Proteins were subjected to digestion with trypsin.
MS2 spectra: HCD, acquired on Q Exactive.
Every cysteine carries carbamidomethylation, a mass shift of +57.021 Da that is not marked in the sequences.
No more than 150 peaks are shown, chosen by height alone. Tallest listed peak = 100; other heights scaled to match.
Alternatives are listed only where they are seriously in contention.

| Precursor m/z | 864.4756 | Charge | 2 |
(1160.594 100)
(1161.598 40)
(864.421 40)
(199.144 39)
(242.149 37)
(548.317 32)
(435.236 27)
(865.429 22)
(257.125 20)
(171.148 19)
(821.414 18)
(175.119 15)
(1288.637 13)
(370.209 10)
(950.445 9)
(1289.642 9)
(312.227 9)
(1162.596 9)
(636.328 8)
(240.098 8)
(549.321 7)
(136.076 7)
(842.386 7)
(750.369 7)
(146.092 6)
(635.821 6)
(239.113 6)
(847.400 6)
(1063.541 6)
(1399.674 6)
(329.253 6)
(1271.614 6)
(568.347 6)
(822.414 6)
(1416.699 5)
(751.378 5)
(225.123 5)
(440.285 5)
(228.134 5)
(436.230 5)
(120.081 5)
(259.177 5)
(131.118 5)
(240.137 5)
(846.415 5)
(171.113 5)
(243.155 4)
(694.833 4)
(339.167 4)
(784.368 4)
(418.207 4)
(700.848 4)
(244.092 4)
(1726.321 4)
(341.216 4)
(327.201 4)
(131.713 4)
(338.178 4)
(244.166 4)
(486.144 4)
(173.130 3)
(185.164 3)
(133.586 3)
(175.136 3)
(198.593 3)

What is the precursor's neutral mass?
That works out to 1726.937 Da: (m/z − 1.00728) × 2.

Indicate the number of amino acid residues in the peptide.
Peptide length = 15 residues.

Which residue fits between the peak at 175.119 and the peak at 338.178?
A residue mass of 163.063, that of tyrosine (Y), matches the observed gap of 163.059.

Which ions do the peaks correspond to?
y1: 175.119
y2: 338.178
y3: 435.236
y4: 548.317
y6: 750.369
y7: 821.414
y8: 950.445
y9: 1063.541
y10: 1160.594
y11: 1288.637
y12: 1416.699
b2: 199.144
b3: 312.227
b4: 440.285
b5: 568.347
y3-NH3: 418.207
y11-NH3: 1271.614
y11-H2O^2: 635.821
y11-NH3^2: 636.328
y12-NH3: 1399.674
a2: 171.148
internal-IQ: 242.149
internal-QQ: 257.125
internal-VIQ: 341.216
internal-IQQ: 370.209
imm Y: 136.076
internal-IQ+i: 243.155
y4+i: 549.321
y6+i: 751.378
y7+i: 822.414
y10+i: 1161.598
y10+2i: 1162.596
y11+i: 1289.642

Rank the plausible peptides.
* VVIQQPLEASDIPYR - 0.99

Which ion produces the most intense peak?
m/z 1160.594 is identified as y10, representing the last 10 residues (PLEASDIPYR), charge 1+.

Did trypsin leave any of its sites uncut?
None.

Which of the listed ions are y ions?
y1, y2, y3, y4, y6, y7, y8, y9, y10, y11 and y12.